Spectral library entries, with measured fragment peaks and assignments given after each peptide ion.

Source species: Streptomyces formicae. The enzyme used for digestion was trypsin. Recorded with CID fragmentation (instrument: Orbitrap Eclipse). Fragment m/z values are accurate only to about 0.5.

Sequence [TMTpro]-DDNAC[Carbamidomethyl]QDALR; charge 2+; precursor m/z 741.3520
> [271.19,4] [y2-NH3]
> [324.14,3]
> [359.26,67] [y3]
> [360.16,6] [y3 M+1]
> [386.70,3]
> [420.22,30] [b1]
> [457.23,3] [y4-NH3]
> [534.89,4]
> [535.25,64] [b2]
> [536.05,3] [b2 M+1]
> [553.65,6]
> [562.23,11]
> [602.43,4] [y5]
> [648.59,3]
> [649.35,12] [b3]
> [695.89,18]
> [696.37,4]
> [720.36,27] [b4]
> [723.35,5]
> [724.20,5]
> [732.32,19]
> [732.83,48] [parent-H2O²⁺]
> [733.31,7]
> [762.26,4]
> [833.45,7] [y7]
> [880.44,11] [b5]
> [930.52,7] [y8-NH3]
> [947.11,3]
> [947.46,77] [y8]
> [947.97,4]
> [948.39,12]
> [948.88,3]
> [1008.37,7] [b6]
> [1062.48,49] [y9]
> [1063.47,5] [y9 M+1]
> [1106.51,6] [b7-NH3]
> [1123.51,100] [b7]
> [1123.97,8]
> [1124.47,10]
> [1177.53,5] [b8-NH3]
> [1194.55,12] [b8]
> [1250.68,3]
> [1252.64,12]
> [1289.43,3]
> [1303.66,7]
> [1304.62,6]
> [1307.61,37] [b9]
> [1308.75,5] [b9 M+1]
> [1309.65,5]
> [1320.53,33]
> [1321.60,96]
> [1322.57,31]
> [1323.61,30]
> [1324.64,66]
> [1325.62,70]
> [1326.59,53]
> [1327.57,47]
> [1328.08,5]
> [1328.63,4]
> [1349.66,4]
> [1350.64,4]
> [1352.70,5]
> [1353.57,4]
> [1355.51,5]
How sure: 99%

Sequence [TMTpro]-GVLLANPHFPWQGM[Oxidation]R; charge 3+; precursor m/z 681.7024
> [235.18,3]
> [258.07,2]
> [451.24,4]
> [452.40,2]
> [522.32,2]
> [523.37,3]
> [524.37,2]
> [531.97,2]
> [537.87,3] [y8²⁺]
> [539.77,8]
> [540.29,3]
> [545.38,10]
> [545.86,2]
> [553.88,22] [b8²⁺]
> [554.45,6]
> [574.43,6] [b3]
> [582.25,2]
> [586.35,12] [y9²⁺]
> [586.88,4]
> [589.87,2]
> [608.39,3]
> [613.28,4]
> [613.77,4]
> [626.49,6]
> [627.36,22] [b9²⁺]
> [627.90,7]
> [631.98,3]
> [632.63,19]
> [639.19,3]
> [640.75,4]
> [646.72,53]
> [651.28,3]
> [654.55,6]
> [655.04,6]
> [655.57,3]
> [660.55,100]
> [661.44,3]
> [663.33,3]
> [672.83,6]
> [687.47,3] [b4]
> [726.37,6]
> [758.51,5] [b5]
> [760.36,4]
> [760.82,4]
> [769.87,2]
> [790.43,26] [y6]
> [791.36,8] [y6 M+1]
> [796.32,3]
> [826.88,6]
> [827.35,5]
> [855.00,9]
> [855.45,5]
> [855.80,3]
> [856.12,2]
> [872.55,19] [b6]
> [873.54,6] [b6 M+1]
> [937.42,12] [y7]
> [938.34,6] [y7 M+1]
> [941.44,2]
> [941.88,5]
> [942.38,4]
> [943.66,2]
> [1074.48,3] [y8]
> [1171.56,4] [y9]
How sure: 99%

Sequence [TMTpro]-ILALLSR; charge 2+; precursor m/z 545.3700
> [175.06,8] [y1]
> [230.17,5]
> [245.14,7]
> [262.14,2] [y2]
> [281.11,2]
> [282.14,2]
> [283.14,2]
> [305.24,4]
> [322.31,2]
> [323.29,3]
> [338.22,3]
> [339.24,2]
> [358.19,8] [y3-NH3]
> [375.23,3] [y3]
> [390.31,6] [a1]
> [414.78,3]
> [418.34,28] [b1]
> [428.34,3]
> [437.31,2]
> [458.35,3]
> [471.25,3]
> [488.35,4] [y4]
> [496.25,2]
> [501.33,3]
> [509.21,3]
> [510.22,2]
> [521.34,5]
> [522.32,2]
> [524.34,7]
> [527.41,39]
> [530.41,5]
> [531.40,12] [b2]
> [536.09,3]
> [536.47,47] [parent-H2O²⁺]
> [559.37,7] [y5]
> [602.46,18] [b3]
> [672.45,33] [y6]
> [673.43,3] [y6 M+1]
> [715.53,38] [b4]
> [785.57,4]
> [828.61,30] [b5]
> [857.59,2]
> [860.58,18]
> [897.63,4] [b6-H2O]
> [915.65,19] [b6]
> [916.60,4] [b6 M+1]
> [917.66,3]
> [928.70,13]
> [929.63,40]
> [930.64,10]
> [931.64,19]
> [932.67,65]
> [933.65,70]
> [934.63,100]
> [935.61,61]
> [936.58,5]
> [957.58,2]
> [958.53,2]
> [959.64,2]
> [960.60,5]
> [961.62,5]
> [962.59,5]
> [963.62,4]
> [964.58,3]
How sure: 99%

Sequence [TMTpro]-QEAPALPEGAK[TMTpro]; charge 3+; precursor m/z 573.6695
> [227.04,2]
> [282.18,1]
> [284.09,4]
> [355.14,4]
> [365.74,2]
> [394.24,3] [y5-H2O²⁺]
> [394.71,2]
> [401.25,12] [b5²⁺]
> [401.72,3]
> [402.72,2]
> [403.22,100] [y5²⁺]
> [403.72,21]
> [404.13,2]
> [451.29,19] [y1]
> [452.32,3] [y1 M+1]
> [457.24,1]
> [457.72,30] [b6²⁺]
> [458.28,7]
> [459.72,4] [y6²⁺]
> [460.38,2]
> [506.22,1]
> [506.82,1]
> [522.36,9] [y2]
> [523.33,2] [y2 M+1]
> [543.36,1]
> [543.82,5] [y8²⁺]
> [544.37,2]
> [553.41,1]
> [564.85,3]
> [579.36,9] [y3]
> [580.31,1] [y3 M+1]
> [599.31,8] [b9²⁺]
> [599.79,2]
> [633.27,7] [b3]
> [634.26,1] [b3 M+1]
> [634.77,14] [b10²⁺ or y10-H2O²⁺]
> [635.31,9]
> [708.42,2] [y4]
> [787.44,1]
> [801.47,12] [b5]
> [802.46,3] [b5 M+1]
> [805.47,30] [y5]
> [806.42,7] [y5 M+1]
> [913.53,1]
> [914.52,57] [b6]
> [915.51,17] [b6 M+1]
> [916.37,1]
How sure: 99%